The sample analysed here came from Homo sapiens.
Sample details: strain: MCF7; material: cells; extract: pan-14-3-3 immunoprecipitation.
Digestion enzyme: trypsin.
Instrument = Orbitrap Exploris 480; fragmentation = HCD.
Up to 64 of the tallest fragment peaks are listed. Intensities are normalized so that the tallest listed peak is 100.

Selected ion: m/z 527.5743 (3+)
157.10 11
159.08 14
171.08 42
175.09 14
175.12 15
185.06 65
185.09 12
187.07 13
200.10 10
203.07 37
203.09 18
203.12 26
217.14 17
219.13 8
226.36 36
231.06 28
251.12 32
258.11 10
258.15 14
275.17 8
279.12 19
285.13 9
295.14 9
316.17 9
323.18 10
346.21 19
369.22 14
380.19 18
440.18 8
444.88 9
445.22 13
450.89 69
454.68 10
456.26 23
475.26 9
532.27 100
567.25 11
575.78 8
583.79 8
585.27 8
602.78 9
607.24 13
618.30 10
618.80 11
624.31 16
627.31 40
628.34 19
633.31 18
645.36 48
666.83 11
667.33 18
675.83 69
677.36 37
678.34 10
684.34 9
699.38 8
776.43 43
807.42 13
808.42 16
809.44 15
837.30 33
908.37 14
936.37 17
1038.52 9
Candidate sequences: unassigned